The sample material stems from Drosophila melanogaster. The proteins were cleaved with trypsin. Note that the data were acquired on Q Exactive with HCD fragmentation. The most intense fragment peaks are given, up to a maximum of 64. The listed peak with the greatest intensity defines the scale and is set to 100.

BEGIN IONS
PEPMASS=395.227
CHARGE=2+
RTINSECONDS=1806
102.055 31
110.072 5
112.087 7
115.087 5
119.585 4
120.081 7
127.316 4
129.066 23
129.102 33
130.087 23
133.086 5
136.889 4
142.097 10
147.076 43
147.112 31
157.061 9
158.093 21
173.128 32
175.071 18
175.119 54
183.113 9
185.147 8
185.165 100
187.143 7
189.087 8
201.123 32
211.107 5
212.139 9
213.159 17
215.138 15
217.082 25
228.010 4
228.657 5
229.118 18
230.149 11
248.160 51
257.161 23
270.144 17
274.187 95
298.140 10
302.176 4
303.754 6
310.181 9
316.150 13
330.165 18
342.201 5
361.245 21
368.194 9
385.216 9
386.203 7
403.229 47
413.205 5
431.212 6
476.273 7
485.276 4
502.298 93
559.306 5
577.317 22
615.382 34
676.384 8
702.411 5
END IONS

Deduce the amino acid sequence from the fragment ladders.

Precursor record: m/z 395.227 | charge 2+ | neutral mass 788.439 Da.

y series from the C-terminal end, starting value H2O + H+ (19.018):
y1 175.119: +156.101 = R
y2 274.187: +99.068 = V
y3 403.229: +129.042 = E
y4 502.298: +99.069 = V
y5 615.382: +113.084 = L/I
y6 702.411: +87.029 = S
Delta mass, final y ion to intact peptide (MH+): 87.04 = S

The matched peptide is SSLVEVR, calculated mass 788.439 Da. These steps cannot tell L from I.

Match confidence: very strong
Identified fragments: 102.055 immonium E, 112.087 immonium R-17, 147.076 a2, 157.061 b2-18, 158.093 y1-17, 173.128 int SL-28, 175.071 b2, 175.119 y1, 183.113 int SL-18, 185.165 int LV-28, 201.123 int SL, 211.107 int VE-18, 213.159 int LV, 229.118 int VE, 257.161 y2-17, 270.144 b3-18, 274.187 y2, 342.201 int LVE, 385.216 y3-18, 386.203 y3-17, 403.229 y3, 485.276 y4-17, 502.298 y4, 615.382 y5, 702.411 y6